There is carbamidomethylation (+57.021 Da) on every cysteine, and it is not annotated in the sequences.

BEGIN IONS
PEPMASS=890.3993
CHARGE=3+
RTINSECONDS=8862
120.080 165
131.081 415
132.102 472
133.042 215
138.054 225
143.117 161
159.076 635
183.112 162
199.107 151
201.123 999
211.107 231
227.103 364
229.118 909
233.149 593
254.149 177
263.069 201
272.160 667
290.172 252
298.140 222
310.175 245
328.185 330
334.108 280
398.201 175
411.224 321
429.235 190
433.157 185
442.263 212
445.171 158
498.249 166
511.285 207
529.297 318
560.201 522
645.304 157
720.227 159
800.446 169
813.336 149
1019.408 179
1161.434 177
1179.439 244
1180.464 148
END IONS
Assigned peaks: int GT-28 (131.08), y1 (132.10), imm C(cam) (133.04), int GT (159.08), int PE-28 (199.11), a2 (201.12), b2-18 (211.11), int PE (227.10), b2 (229.12), y2 (233.15), int M(ox)D (263.07), y3-18 (272.16), y3 (290.17), int PEA (298.14), b3-18 (310.18), b3 (328.19), int AM(ox)D (334.11), b4-18 (411.22), b4 (429.24), int TSED (433.16), y5-18 (442.26), int PEAM(ox) (445.17), b5-18 (498.25), y6-18 (529.30), int PEAM(ox)D (560.20), b6 (645.30), y9-18 (800.45), b10 (1019.41), b11-18 (1161.43), b11 (1179.44)
Match: EVVTSEDGSDCPEAM(ox)DLGTLSGIGTL [85%] or EVVTSEDGSDCP(ox)EAMDLGTLSGIGTL [5%]
Mods: oxidation on M15
Formula: C108H177N27O47S2
Calculated mass: 2668.1732 Da
Error: +1.1 ppm
Matched intensity: 85%
Cleavages seen: 9 of 25
Protein: Fibrinogen alpha chain (FGA, P02671)
Taxon: Homo sapiens
Stretches of unproven order: E1-V2, S5-E6, D7-D10, P12-I23

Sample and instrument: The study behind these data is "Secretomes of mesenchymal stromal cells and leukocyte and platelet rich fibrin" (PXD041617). The biological material was derived from Homo sapiens. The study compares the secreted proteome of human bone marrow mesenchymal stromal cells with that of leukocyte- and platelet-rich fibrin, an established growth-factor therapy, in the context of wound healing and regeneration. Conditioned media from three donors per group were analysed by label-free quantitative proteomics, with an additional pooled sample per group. Sample conditions: material: L-PRF conditioned medium; extract: conditioned medium, 3 kDa ultrafiltration. The digestion used trypsin. The peptide ions were fragmented by HCD; the mass spectrometer was LTQ Orbitrap Elite.